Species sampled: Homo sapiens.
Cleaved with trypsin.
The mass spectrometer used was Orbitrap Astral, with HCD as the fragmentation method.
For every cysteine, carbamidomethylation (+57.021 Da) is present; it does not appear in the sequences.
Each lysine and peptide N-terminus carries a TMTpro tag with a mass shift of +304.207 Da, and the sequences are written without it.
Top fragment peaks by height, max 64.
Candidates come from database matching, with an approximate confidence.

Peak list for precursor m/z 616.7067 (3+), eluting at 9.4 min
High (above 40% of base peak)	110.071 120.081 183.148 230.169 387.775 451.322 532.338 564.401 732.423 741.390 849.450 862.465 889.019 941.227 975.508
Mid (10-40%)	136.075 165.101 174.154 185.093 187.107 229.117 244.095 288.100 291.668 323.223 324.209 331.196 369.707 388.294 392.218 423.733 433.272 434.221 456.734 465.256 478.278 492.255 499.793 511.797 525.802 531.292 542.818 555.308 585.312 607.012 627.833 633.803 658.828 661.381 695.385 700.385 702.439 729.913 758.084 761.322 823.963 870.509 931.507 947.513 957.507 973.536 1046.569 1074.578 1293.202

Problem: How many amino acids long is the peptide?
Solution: The peptide has 11 residues.

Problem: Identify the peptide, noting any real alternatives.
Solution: INAENEVPILK
Confidence in the match: 95%

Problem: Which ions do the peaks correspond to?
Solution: y1 at 451.322; y2 at 564.401; y4++ at 387.775; b2 at 532.338; b4 at 732.423; b6 at 975.508; b7 at 1074.578; b6-H2O at 957.507; a6 at 947.513

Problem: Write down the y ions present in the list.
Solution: y1, y2 and y4.

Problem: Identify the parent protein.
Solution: Centrosomal protein of 170 kDa protein B (CEP170B, Q9Y4F5), residues 1476 to 1486.

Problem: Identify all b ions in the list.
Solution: b2, b4, b6 and b7.